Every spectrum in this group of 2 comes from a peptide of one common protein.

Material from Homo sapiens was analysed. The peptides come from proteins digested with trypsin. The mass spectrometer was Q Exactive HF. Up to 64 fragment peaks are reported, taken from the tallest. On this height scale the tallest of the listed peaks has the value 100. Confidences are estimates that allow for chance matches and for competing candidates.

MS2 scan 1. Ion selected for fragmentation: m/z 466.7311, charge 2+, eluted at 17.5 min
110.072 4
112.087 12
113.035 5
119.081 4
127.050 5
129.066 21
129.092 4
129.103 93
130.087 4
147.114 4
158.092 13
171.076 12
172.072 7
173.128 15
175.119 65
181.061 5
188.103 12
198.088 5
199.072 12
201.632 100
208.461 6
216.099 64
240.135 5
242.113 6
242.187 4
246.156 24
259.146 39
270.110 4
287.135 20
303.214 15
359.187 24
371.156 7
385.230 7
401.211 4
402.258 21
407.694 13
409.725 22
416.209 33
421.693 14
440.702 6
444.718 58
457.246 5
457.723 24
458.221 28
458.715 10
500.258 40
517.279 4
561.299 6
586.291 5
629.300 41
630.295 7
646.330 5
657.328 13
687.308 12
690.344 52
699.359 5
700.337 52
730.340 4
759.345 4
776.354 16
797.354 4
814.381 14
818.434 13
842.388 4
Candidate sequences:
1. TNAEDRAR, near certain
Matched peaks: 175.119 -> y1 | 246.156 -> y2 | 402.258 -> y3 | 517.279 -> y4 | 259.146 -> y4(2+) | 646.330 -> y5 | 359.187 -> y6(2+) | 416.209 -> y7(2+) | 216.099 -> b2 | 287.135 -> b3 | 687.308 -> b6 | 158.092 -> y1-17 | 385.230 -> y3-17 | 500.258 -> y4-17 | 629.300 -> y5-17 | 699.359 -> y6-18 | 700.337 -> y6-17 | 814.381 -> y7-17 | 407.694 -> y7-17(2+) | 198.088 -> b2-18 | 199.072 -> b2-17 | 270.110 -> b3-17 | 188.103 -> a2 | 457.723 -> precursor-18(2+) | 458.221 -> precursor-17(2+) | 112.087 -> immonium R-17

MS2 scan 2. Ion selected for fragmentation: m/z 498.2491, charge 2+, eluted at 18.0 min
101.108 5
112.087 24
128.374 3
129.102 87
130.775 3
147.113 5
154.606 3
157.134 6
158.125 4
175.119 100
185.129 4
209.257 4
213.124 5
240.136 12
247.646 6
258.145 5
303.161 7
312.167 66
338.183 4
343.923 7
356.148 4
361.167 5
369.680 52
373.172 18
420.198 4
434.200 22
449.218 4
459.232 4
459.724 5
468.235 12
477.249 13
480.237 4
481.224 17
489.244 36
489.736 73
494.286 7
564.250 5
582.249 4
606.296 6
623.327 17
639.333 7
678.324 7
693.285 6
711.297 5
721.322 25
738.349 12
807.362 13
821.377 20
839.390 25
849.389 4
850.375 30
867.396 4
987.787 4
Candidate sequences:
1. KEDEYRR, near certain
Matched peaks: 175.119 -> y1 | 494.286 -> y3 | 623.327 -> y4 | 312.167 -> y4(2+) | 738.349 -> y5 | 369.680 -> y5(2+) | 867.396 -> y6 | 434.200 -> y6(2+) | 258.145 -> b2 | 373.172 -> b3 | 821.377 -> b6 | 606.296 -> y4-17 | 303.161 -> y4-18(2+) | 721.322 -> y5-17 | 361.167 -> y5-17(2+) | 849.389 -> y6-18 | 850.375 -> y6-17 | 240.136 -> b2-18 | 356.148 -> b3-17 | 101.108 -> a1 | 489.244 -> precursor-18(2+) | 489.736 -> precursor-17(2+) | 449.218 -> int EYR | 112.087 -> immonium R-17

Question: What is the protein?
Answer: Na(+)/dicarboxylate cotransporter 3 (SLC13A3, Q8WWT9).

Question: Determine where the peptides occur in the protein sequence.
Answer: KEDEYRR (222-228), TNAEDRAR (318-325).

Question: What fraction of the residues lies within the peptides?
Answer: 15 of 602 amino acid residues (2%).